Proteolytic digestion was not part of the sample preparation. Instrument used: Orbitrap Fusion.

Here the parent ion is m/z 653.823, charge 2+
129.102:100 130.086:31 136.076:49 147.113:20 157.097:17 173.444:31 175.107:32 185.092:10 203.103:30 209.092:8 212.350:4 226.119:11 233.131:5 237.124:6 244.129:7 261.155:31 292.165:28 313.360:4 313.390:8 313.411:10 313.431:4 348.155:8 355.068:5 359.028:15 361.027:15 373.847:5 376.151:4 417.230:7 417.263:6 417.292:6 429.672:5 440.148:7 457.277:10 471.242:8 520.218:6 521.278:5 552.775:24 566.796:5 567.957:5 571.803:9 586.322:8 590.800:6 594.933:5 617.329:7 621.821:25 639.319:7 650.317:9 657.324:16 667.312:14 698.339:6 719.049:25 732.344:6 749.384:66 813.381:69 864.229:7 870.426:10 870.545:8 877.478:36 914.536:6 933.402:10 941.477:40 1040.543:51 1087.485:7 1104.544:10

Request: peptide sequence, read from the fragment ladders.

At charge 2+, a precursor m/z of 653.823 gives a neutral mass of 1305.631 Da.

y series read C-terminus first; origin at water plus a proton (19.018):
y1 147.113: +128.095 = K
y2 261.155: +114.042 = N
y4 521.278: +260.123 = maybe L/I + M(+15.99), or P + Y; order not shown
y5 650.317: +129.039 = E
y6 813.381: +163.064 = Y
y7 941.477: +128.096 = K
y8 1104.544: +163.067 = Y
The last y ion falls 202.09 short of MH+, which corresponds to maybe A + M, or C + V, or T + T; order not shown

b ions in order from the N-terminus, measured from a proton (1.007):
b2 203.103: +202.096 = maybe A + M, or C + V, or T + T; order not shown
b? 657.324: +454.221 = an open gap
b? 933.402: +276.078 = maybe E + M(+15.99); order not shown
Delta mass, final b ion to full peptide (MH+ minus water): 355.23 = an open gap

Between the cleavages of b 933.402 and y 521.278, by the precursor mass: 147.03 = M(+15.99)
Between the cleavages of b 933.402 and y 261.155, by the precursor mass: 113.09 = L/I

That gives <202.096>YKYEM[+15.9949]LNK; these steps do not settle the rest. Read L as L or I.

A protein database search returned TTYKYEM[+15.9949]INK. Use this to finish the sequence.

202.096 Da is TT, whose residues add up to 202.095.
The peptide's calculated mass is 1305.627 Da.

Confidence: very high
Peak assignments: {"y1-H2O": 129.10, "y1-NH3": 130.09, "Y immonium": 136.08, "y1": 147.11, "a2": 175.11, "b2-H2O": 185.09, "b2": 203.10, "y2-NH3": 244.13, "y2": 261.16, "b3-H2O": 348.16, "internal YEM[+15.9949]": 440.15, "y4-CH4SO": 457.28, "y7++": 471.24, "y4": 521.28, "y8++": 552.78, "y5-CH4SO": 586.32, "precursor-CH4SO++": 621.82, "b5-H2O": 639.32, "y5": 650.32, "b5": 657.32, "y6-CH4SO": 749.38, "y6": 813.38, "y7-CH4SO": 877.48, "b7": 933.40, "y7": 941.48, "y8-CH4SO": 1040.54, "y8": 1104.54}